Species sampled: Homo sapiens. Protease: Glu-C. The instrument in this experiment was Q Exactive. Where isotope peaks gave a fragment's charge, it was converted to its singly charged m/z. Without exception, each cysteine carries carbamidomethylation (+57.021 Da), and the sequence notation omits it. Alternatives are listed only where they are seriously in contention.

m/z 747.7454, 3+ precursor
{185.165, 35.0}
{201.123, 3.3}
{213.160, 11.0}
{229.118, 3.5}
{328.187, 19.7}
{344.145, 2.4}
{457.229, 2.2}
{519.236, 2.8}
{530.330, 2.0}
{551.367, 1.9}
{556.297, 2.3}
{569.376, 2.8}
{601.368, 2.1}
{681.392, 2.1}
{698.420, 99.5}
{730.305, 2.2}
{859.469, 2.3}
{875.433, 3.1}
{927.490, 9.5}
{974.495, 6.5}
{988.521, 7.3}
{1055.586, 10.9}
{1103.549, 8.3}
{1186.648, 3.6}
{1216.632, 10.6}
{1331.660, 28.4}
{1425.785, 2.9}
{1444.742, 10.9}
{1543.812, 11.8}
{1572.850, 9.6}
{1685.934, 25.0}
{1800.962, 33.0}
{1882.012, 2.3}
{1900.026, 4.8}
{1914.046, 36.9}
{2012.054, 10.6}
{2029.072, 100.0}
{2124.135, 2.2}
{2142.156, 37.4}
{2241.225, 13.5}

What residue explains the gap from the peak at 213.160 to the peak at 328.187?
Here the gap is 115.027, a match for aspartate (D) with its residue mass of 115.027.

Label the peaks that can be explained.
530.33 y4, 601.37 y5, 698.42 y6, 927.49 y9, 1055.59 y10, 1425.79 y13, 1572.85 y14, 1685.93 y15, 1800.96 y16, 1914.05 y17, 2029.07 y18, 2142.16 y19, 213.16 b2, 328.19 b3, 556.30 b5, 1186.65 b10, 1543.81 b14, 681.39 y6-17, 2012.05 y18-17, 2124.14 y19-18, 185.17 a2, 2241.23 parent, 201.12 internal-LD-28, 229.12 internal-LD, 344.15 internal-DLD, 457.23 internal-LDLD, 551.37 internal-PALIR

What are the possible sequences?
VLDLDLFRVDKGGDPALIRE [firm]

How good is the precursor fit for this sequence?
Calculated m/z: 747.7461; error: -0.9 ppm.

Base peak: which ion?
The peak at m/z 2029.072 is y18: the last 18 residues (DLDLFRVDKGGDPALIRE), charge 1+.

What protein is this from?
Serine--tRNA ligase, cytoplasmic (SARS1, P49591), residues 2 to 21.